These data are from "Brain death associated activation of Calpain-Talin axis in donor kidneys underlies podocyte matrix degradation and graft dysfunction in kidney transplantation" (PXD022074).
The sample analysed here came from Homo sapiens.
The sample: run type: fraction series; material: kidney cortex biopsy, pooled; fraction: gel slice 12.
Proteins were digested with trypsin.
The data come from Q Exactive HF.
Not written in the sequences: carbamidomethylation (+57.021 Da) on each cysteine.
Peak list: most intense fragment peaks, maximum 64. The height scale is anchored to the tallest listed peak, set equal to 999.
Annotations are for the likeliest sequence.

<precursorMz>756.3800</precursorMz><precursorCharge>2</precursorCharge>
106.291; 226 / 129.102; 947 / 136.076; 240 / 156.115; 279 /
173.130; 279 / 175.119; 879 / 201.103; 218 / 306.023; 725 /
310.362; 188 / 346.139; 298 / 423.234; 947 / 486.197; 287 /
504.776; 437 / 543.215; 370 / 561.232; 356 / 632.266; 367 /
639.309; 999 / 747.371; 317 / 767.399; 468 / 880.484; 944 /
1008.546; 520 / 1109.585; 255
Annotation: 175.119 (y1), 423.234 (y3), 639.309 (y5), 767.399 (y6), 880.484 (y7), 1008.546 (y9), 504.776 (y9²⁺), 1109.585 (y10), 346.139 (b3), 561.232 (b6), 632.266 (b7), 486.197 (b5-H2O), 543.215 (b6-H2O), 747.371 (prec-H2O²⁺), 136.076 (imm(Y))
Peptide matches:
1. (pyro)-QYAGTGALKTDFTR, near certain, 99%
Chemical formula: C67H102N18O22
Calculated monoisotopic mass: 1510.7416 Da
Intensity explained: 73%
Taxon: Homo sapiens
Measured neutral mass: 1510.745 Da
Order not shown by the fragments: Q1-A3, T10-D11, F12-T13